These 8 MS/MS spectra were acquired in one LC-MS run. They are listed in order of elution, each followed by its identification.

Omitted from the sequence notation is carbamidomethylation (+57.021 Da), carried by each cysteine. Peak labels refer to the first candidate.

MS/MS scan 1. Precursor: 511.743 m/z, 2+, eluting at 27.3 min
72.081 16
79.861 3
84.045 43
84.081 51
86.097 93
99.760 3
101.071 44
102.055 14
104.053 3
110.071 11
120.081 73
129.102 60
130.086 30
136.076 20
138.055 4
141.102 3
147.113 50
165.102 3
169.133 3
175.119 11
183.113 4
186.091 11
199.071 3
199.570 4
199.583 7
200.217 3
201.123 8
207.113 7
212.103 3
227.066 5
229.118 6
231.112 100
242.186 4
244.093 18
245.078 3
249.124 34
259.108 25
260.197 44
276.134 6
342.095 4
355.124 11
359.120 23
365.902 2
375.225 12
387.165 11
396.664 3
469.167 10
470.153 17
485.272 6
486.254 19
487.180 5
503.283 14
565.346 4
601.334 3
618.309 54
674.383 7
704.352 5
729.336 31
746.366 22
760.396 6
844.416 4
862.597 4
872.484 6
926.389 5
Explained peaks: {"147.113": "y1 +K", "260.197": "y2 +I", "375.225": "y3 +D", "503.283": "y4 +Q", "618.309": "y5 +D", "746.366": "y6 +Q", "129.102": "y1-H2O", "130.086": "y1-NH3", "242.186": "y2-H2O", "485.272": "y4-H2O", "486.254": "y4-NH3", "729.336": "y6-NH3", "259.108": "b2-H2O", "387.165": "b3-H2O", "102.055": "a1", "249.124": "a2", "201.123": "DI-CO internal", "229.118": "DI internal", "244.093": "QD internal", "276.134": "FQ internal", "359.120": "DQD internal", "487.180": "QDQD internal", "84.045": "imm(E-H2O)", "84.081": "imm(K-NH3)", "86.097": "imm(L/I)", "101.071": "imm(Q)", "120.081": "imm(F)"}
Proposed sequence: EFQDQDIK [confident, 99%]
Monoisotopic mass: 1021.4716 Da | Order taken from the database: E1-F2

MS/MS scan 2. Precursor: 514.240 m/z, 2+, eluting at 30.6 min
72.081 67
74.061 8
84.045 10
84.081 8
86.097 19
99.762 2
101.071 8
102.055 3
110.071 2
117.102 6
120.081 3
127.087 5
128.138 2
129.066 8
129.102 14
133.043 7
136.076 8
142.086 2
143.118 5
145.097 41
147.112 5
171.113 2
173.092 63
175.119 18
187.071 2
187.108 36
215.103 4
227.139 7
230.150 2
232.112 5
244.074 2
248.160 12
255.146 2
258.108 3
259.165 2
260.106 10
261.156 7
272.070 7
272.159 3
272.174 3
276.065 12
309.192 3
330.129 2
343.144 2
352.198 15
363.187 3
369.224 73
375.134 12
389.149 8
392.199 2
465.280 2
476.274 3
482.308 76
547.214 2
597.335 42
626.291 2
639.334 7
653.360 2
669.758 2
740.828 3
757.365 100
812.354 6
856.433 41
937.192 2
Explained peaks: {"147.112": "y1 +K", "248.160": "y2 +T", "363.187": "y3 +D", "476.274": "y4 +I", "639.334": "y5 +Y", "389.149": "b3 +ECV", "129.102": "y1-H2O", "230.150": "y2-H2O", "272.070": "b2-H2O", "102.055": "a1", "72.081": "imm(V)", "74.061": "imm(T)", "84.045": "imm(E-H2O)", "84.081": "imm(K-NH3)", "86.097": "imm(L/I)", "133.043": "imm(C(cam))", "136.076": "imm(Y)"}
Proposed sequence: ECVYIDTK [confident, 99%]
Monoisotopic mass: 1026.4692 Da | Order taken from the database: E1-V3
Likely interfering peptide: TAVCDIPPR [z=2] - b2 173.092, y1 175.119, b3 272.159, y2 272.174, y3 369.224, y4 482.308, b5 547.214, y5 597.335, y6 757.365, y7 856.433

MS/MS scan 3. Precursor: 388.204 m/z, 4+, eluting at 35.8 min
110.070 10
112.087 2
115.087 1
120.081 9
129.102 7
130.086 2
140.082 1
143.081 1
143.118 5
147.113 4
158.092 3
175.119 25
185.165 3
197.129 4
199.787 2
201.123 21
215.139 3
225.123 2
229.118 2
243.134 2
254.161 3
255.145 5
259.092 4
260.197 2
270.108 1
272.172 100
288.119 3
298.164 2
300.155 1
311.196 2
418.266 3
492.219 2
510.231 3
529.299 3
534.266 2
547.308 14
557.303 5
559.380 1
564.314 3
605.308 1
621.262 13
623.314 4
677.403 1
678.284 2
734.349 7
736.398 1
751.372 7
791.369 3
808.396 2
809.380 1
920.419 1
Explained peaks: {"175.119": "y1 +R", "272.172": "y2 +P", "557.303": "y5 +GID", "510.231": "b4", "623.314": "b5 +I", "751.372": "b6 +Q", "158.092": "y1-NH3", "254.161": "y2-H2O", "255.145": "y2-NH3", "492.219": "b4-H2O", "605.308": "b5-H2O", "734.349": "b6-NH3", "201.123": "ID-CO internal", "215.139": "EI-CO internal", "225.123": "EI-H2O internal", "229.118": "ID internal", "243.134": "EI internal", "300.155": "LEG internal", "110.070": "imm(H)", "112.087": "imm(R-NH3)"}
Proposed sequence: HKDEIQLEGIDPR [confident, 99%]
Monoisotopic mass: 1548.7896 Da | Order taken from the database: H1-E4, L7-E8, G9-D11

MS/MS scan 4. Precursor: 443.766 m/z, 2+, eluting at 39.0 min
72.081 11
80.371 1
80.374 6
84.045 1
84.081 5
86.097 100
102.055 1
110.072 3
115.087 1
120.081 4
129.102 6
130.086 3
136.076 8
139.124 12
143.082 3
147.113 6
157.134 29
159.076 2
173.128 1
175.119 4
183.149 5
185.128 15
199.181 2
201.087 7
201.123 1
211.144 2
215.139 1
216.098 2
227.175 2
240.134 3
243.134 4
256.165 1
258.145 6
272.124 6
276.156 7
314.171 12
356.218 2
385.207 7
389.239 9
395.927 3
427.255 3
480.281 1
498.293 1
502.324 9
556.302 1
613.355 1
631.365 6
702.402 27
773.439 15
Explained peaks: {"147.113": "y1 +K", "276.156": "y2 +E", "389.239": "y3 +L", "502.324": "y4 +L", "631.365": "y5 +E", "702.402": "y6 +A", "773.439": "y7 +A", "185.128": "b2 +LA", "256.165": "b3 +A", "385.207": "b4 +E", "498.293": "b5 +L", "129.102": "y1-H2O", "130.086": "y1-NH3", "258.145": "y2-H2O", "613.355": "y5-H2O", "480.281": "b5-H2O", "157.134": "a2", "115.087": "AA-CO internal", "143.082": "AA internal", "199.181": "LL-CO internal", "201.087": "AE internal", "215.139": "EL-CO internal", "227.175": "LL internal", "243.134": "EL internal", "272.124": "AAE internal", "314.171": "AEL internal", "356.218": "ELL internal", "427.255": "AELL internal", "84.045": "imm(E-H2O)", "84.081": "imm(K-NH3)", "86.097": "imm(L/I)", "102.055": "imm(E)"}
Proposed sequence: LAAELLEK [confident, 99%]
Monoisotopic mass: 885.5171 Da | Order taken from the database: none

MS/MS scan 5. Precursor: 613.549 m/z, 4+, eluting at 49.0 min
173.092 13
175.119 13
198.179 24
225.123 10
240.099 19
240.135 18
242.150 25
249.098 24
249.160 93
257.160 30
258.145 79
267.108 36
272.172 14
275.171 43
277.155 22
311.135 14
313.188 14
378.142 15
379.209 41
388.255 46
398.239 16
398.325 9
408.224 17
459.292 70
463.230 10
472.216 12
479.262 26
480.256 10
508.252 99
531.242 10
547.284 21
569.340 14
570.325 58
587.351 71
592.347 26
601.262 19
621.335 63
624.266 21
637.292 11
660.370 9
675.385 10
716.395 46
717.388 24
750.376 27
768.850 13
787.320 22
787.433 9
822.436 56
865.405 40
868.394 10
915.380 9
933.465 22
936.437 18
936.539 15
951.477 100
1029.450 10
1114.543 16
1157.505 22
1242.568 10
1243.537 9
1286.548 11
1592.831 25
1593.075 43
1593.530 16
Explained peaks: {"275.171": "y2 +QK", "388.255": "y3 +L", "459.292": "y4 +A", "587.351": "y5 +Q", "716.395": "y6 +E", "787.433": "y7 +A", "242.150": "b2 +IQ", "379.209": "b3 +H", "508.252": "b4 +E", "621.335": "b5 +I", "750.376": "b6 +E", "865.405": "b7 +D", "936.437": "b8 +A", "768.850": "b13++", "868.394": "b15++ +QA", "257.160": "y2-H2O", "258.145": "y2-NH3", "570.325": "y5-NH3", "225.123": "b2-NH3", "480.256": "a4", "249.098": "HE-H2O internal", "267.108": "HE internal", "313.188": "QAL internal", "472.216": "ERAD internal"}
Proposed sequence: IQHEIEDAEERADQAEQALQK [confident, 99%]
Monoisotopic mass: 2450.1674 Da | Order taken from the database: I1-Q2, E9-D13, Q20-K21

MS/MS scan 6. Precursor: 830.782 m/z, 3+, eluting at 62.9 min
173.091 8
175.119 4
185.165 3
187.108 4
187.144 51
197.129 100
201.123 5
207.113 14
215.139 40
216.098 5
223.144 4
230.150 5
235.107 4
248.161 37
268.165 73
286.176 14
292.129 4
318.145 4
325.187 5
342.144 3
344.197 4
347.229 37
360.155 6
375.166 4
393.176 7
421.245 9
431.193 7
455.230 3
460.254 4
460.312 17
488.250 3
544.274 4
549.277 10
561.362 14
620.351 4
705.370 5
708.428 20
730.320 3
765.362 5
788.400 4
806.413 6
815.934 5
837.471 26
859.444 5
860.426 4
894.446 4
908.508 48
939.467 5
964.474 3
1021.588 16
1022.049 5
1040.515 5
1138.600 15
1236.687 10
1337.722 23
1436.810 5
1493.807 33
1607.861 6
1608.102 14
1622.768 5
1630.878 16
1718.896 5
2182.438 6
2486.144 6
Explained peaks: {"248.161": "y2 +TK", "347.229": "y3 +V", "460.312": "y4 +I", "561.362": "y5 +T", "708.428": "y6 +F", "837.471": "y7 +E", "908.508": "y8 +A", "1021.588": "y9 +L", "1236.687": "y11 +SQ", "1337.722": "y12 +T", "1436.810": "y13 +V", "1493.807": "y14 +G", "1630.878": "y15 +H", "815.934": "y15++", "1138.600": "y22++", "215.139": "b2 +IT", "286.176": "b3 +A", "230.150": "y2-H2O", "197.129": "b2-H2O", "268.165": "b3-H2O", "488.250": "b5-H2O", "187.144": "a2", "173.091": "TA internal", "201.123": "LS internal", "207.113": "AY-CO internal", "216.098": "SQ internal", "235.107": "AY internal", "292.129": "AYG internal", "318.145": "YGP internal", "325.187": "GPGL internal", "375.166": "YGPG internal", "393.176": "TAYG internal", "549.277": "PGLSHG internal"}
Proposed sequence: ITAYGPGLSHGVTSQLAEFTIVTK [confident, 99%]
Monoisotopic mass: 2489.3166 Da | Order taken from the database: I1-T2, Y4-S9, S14-Q15, T23-K24

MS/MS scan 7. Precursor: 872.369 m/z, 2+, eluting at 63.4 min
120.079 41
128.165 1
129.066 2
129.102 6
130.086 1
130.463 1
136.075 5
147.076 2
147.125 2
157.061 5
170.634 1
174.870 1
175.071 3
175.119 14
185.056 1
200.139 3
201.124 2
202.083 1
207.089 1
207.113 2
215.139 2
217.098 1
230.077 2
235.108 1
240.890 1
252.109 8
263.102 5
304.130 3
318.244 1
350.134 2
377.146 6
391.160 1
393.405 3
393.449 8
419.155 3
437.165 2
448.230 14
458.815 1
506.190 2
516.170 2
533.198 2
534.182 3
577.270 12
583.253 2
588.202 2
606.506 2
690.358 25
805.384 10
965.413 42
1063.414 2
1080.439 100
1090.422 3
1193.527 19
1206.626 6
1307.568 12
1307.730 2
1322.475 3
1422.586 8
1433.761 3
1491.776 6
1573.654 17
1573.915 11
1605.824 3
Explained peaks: {"175.119": "y1 +R", "448.230": "y3 +SW", "577.270": "y4 +E", "690.358": "y5 +L", "805.384": "y6 +D", "965.413": "y7 +C", "1080.439": "y8 +D", "1193.527": "y9 +I", "1307.568": "y10 +N", "1422.586": "y11 +D", "175.071": "b2 +SS", "437.165": "b4 +FD", "1063.414": "y8-NH3", "157.061": "b2-H2O", "304.130": "b3-H2O", "419.155": "b4-H2O", "533.198": "b5-H2O", "534.182": "b5-NH3", "147.076": "a2", "202.083": "DN-CO internal", "207.113": "SF-CO internal", "217.098": "SF-H2O internal", "230.077": "DN internal", "235.108": "SF internal", "263.102": "FD internal", "350.134": "SFD internal", "377.146": "FDN internal", "120.079": "imm(F)"}
Proposed sequence: SSFDNIDCDLESWR [confident, 99%]
Monoisotopic mass: 1742.7206 Da | Species: Schistosoma mansoni | Order taken from the database: S12-W13

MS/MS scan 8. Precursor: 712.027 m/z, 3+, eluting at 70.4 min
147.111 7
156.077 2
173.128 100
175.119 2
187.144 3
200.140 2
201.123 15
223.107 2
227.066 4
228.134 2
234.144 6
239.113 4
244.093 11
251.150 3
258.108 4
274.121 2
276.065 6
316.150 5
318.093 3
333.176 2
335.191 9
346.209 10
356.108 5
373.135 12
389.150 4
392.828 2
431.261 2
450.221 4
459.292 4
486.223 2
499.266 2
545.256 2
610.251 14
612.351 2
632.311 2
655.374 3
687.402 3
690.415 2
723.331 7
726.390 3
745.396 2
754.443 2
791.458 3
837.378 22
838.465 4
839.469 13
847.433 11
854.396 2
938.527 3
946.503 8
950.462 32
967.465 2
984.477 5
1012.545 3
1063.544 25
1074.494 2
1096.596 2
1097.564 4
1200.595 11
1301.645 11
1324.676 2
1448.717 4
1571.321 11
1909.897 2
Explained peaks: {"147.111": "y1 +K", "234.144": "y2 +S", "335.191": "y3 +T", "450.221": "y4 +D", "610.251": "y5 +C", "723.331": "y6 +L", "837.378": "y7 +N", "950.462": "y8 +I", "1063.544": "y9 +L", "1200.595": "y10 +H", "1301.645": "y11 +T", "1448.717": "y12 +F", "967.465": "y16++", "201.123": "b2 +SL", "316.150": "b3 +D", "173.128": "a2", "200.140": "IN-CO internal", "228.134": "IN internal", "239.113": "TH internal", "244.093": "DQ internal", "251.150": "HL internal", "258.108": "QE internal", "274.121": "LC internal", "276.065": "CD internal", "373.135": "DQE internal", "389.150": "LCD internal", "499.266": "LFTH internal"}
Proposed sequence: SLDQELFTHLINLCDTSK [fairly confident, 90%]
Monoisotopic mass: 2133.0412 Da | Species: Schistosoma mansoni | Order taken from the database: S1-L2, Q4-L6
Likely interfering peptide: ITESGGLVSDDIVCDLIAQK [z=3] - y3 346.209, y4 459.292, b6 545.256, y6 687.402, y7 847.433, y8 946.503, b11 1074.494

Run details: Sampled organism(s): Schistosoma mansoni. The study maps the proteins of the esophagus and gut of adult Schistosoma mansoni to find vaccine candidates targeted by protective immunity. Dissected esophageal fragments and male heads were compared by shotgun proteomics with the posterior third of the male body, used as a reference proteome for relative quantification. Experimental condition: material: esophageal fragment; time: adult, 45 days after mouse infection. For digestion, trypsin was used.